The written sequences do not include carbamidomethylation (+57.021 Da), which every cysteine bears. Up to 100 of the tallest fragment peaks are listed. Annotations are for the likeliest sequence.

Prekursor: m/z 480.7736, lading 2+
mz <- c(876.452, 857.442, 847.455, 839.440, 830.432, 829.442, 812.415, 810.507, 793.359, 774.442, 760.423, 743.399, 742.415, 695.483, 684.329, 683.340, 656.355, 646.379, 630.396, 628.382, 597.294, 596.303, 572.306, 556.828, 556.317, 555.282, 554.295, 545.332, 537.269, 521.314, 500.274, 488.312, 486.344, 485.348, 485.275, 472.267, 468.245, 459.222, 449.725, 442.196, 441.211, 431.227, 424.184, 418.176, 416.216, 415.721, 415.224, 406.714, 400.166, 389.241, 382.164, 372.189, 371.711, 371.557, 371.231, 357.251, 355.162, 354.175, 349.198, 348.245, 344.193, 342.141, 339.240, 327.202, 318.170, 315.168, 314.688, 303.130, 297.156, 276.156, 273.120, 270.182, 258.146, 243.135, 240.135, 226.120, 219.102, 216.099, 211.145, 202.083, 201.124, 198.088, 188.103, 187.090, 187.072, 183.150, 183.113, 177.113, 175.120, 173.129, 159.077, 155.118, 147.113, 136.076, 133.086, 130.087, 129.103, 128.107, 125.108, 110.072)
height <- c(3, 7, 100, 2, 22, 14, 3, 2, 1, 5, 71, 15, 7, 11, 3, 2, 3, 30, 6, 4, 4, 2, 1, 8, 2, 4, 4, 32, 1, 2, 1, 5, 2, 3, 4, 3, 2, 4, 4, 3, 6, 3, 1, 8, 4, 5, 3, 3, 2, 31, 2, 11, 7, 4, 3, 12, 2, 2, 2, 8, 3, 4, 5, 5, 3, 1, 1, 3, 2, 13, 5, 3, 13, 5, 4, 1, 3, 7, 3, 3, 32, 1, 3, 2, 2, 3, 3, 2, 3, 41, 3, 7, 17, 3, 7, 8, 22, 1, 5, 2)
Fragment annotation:
- 147.113: y1 +K
- 276.156: y2 +E
- 389.241: y3 +L
- 488.312: y4 +V
- 545.332: y5 +G
- 646.379: y6 +T
- 760.423: y7 +N
- 847.455: y8 +S
- 201.124: b2 +LS
- 315.168: b3 +N
- 416.216: b4 +T
- 572.306: b6 +GV
- 129.103: y1-H2O
- 130.087: y1-NH3
- 258.146: y2-H2O
- 371.231: y3-H2O
- 314.688: y6-H2O 2+
- 742.415: y7-H2O
- 743.399: y7-NH3
- 371.711: y7-H2O 2+
- 829.442: y8-H2O
- 830.432: y8-NH3
- 415.224: y8-H2O 2+
- 415.721: y8-NH3 2+
- 183.113: b2-H2O
- 297.156: b3-H2O
- 554.295: b6-H2O
- 555.282: b6-NH3
- 173.129: a2
- 159.077: internal TG
- 188.103: internal NT-CO
- 198.088: internal NT-H2O
- 202.083: internal SN
- 216.099: internal NT
- 243.135: internal LE
- 270.182: internal GVL
- 273.120: internal NTG
- 303.130: internal SNT
- 372.189: internal NTGV
Top hit: LSNTGVLEK
Chance of being right: 0.99
PTMs: none | Explained intensity: 72% | Backbone bonds with an ion: 8 of 8 | Protein: Uncharacterized protein C1orf87 (C1orf87, Q8N0U7) | Residues: 490-498 | Organism: Homo sapiens | Neutral mass: 959.533 Da | Residues whose order the peaks leave open: none

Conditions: In terms of species, the sample is from Homo sapiens. Fragmentation was done with HCD.